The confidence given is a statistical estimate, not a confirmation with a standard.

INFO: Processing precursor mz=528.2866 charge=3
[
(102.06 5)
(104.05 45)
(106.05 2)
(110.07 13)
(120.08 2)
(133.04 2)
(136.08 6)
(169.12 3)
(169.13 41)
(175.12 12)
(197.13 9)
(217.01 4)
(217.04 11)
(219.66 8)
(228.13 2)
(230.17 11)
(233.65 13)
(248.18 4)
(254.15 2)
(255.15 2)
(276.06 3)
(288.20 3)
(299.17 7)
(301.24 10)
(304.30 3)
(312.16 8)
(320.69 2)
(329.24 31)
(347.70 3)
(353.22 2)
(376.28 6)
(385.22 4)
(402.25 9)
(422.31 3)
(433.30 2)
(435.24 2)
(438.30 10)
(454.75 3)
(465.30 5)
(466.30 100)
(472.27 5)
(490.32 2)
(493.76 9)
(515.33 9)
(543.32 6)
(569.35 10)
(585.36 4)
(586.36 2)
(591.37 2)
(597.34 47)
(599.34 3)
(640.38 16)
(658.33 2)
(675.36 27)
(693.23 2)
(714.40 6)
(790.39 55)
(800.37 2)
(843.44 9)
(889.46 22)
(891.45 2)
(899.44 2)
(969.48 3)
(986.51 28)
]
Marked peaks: 175.12 -> y1 +R, 288.20 -> y2 +I, 402.25 -> y3 +N, 515.33 -> y4 +I, 675.36 -> y5 +C[Carbamidomethyl], 790.39 -> y6 +D, 889.46 -> y7 +V, 986.51 -> y8 +P, 493.76 -> y8++, 329.24 -> b1 +[TMT6plex]-V, 466.30 -> b2 +H, 233.65 -> b2++, 597.34 -> b3 +M, 299.17 -> b3++, 347.70 -> b4++ +P, 454.75 -> b6++ +VD, 385.22 -> y3-NH3, 658.33 -> y5-NH3, 969.48 -> y8-NH3, 301.24 -> a1, 438.30 -> a2, 569.35 -> a3, 169.13 -> internal PV-CO, 197.13 -> internal PV, 228.13 -> internal IN, 276.06 -> internal DC[Carbamidomethyl], 312.16 -> internal PVD, 104.05 -> Imm-M, 110.07 -> Imm-H, 133.04 -> Imm-C(cam), 230.17 -> tag ion
First choice: [TMT6plex]-VHMPVDC[Carbamidomethyl]INIR (99%)
Elemental formula: C65[13C]4H116N19[15N]O18S2; Calculated mass: 1581.8322 Da; Precursor error: +3.6 ppm; Bonds covered: 10 of 10; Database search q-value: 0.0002; Observed mass: 1581.838 Da
Another precursor seems to contribute: [TMT6plex]-NQLEEVPSALPR (3+, m/z 527.97): 472.27 -> b2, 543.32 -> y5, 640.38 -> y6, 714.40 -> b4, 843.44 -> b5

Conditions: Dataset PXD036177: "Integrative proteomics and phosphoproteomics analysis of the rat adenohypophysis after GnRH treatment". Taxonomy: Rattus norvegicus. Sample details: material: adenohypophysis; multiplexed conditions: negative control and GnRH (gonadorelin) treated. The digesting enzyme was trypsin. Fragmentation was carried out by HCD, with Q Exactive HF as the instrument.